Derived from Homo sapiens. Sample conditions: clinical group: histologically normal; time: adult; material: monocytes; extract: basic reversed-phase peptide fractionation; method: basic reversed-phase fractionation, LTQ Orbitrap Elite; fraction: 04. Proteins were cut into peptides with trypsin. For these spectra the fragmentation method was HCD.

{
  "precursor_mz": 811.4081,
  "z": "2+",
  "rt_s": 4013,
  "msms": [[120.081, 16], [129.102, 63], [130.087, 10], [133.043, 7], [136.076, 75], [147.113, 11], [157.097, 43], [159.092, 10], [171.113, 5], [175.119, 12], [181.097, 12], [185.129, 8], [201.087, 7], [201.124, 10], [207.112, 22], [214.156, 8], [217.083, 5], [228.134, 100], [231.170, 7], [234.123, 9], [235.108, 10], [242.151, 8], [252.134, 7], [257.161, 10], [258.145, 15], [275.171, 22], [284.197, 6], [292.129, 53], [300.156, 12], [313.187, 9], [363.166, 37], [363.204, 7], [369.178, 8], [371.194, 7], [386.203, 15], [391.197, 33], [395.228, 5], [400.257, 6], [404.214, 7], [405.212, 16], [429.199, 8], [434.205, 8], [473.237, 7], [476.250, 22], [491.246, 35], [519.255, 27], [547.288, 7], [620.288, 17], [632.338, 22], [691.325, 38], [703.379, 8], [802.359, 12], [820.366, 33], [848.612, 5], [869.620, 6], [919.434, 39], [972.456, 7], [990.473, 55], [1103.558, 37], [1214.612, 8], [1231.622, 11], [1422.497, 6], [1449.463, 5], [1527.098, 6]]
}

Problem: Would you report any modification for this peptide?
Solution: Reportable modification: yes; carbamylation on the N-terminus.

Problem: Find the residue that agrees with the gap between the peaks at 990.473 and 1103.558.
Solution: Gap: 113.085 | Match: leucine or isoleucine (L/I) | Residue mass: 113.084

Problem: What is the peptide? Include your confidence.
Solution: [Carbamyl]-IAYQLAVEAESEQK
Match probability: 99%

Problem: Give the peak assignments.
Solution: a1 (129.102) | y1-17 (130.087) | immonium Y (136.076) | y1 (147.113) | b1 (157.097) | int(AV) (171.113) | int(LA) (185.129) | int(EA) (201.087) | int(AY-28) (207.112) | int(QL-28) (214.156) | int(ES) (217.083) | b2 (228.134) | int(AY) (235.108) | int(QL) (242.151) | y2-18 (257.161) | y2-17 (258.145) | y2 (275.171) | int(LAV) (284.197) | int(YQ) (292.129) | int(AVE) (300.156) | int(QLA) (313.187) | int(AYQ) (363.166) | a3 (363.204) | int(AVEA) (371.194) | y3-18 (386.203) | b3 (391.197) | y3 (404.214) | int(YQL) (405.212) | int(VEAE) (429.199) | y4-18 (473.237) | int(AYQL) (476.250) | y4 (491.246) | b4 (519.255) | y5 (620.288) | b5 (632.338) | y6 (691.325) | b6 (703.379) | y7-18 (802.359) | y7 (820.366) | y8 (919.434) | y9-18 (972.456) | y9 (990.473) | y10 (1103.558) | y11 (1231.622)

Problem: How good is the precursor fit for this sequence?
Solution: Compared with the calculated m/z (811.4070), the error amounts to +1.3 ppm.

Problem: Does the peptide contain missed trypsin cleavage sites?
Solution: Missed cleavages: none.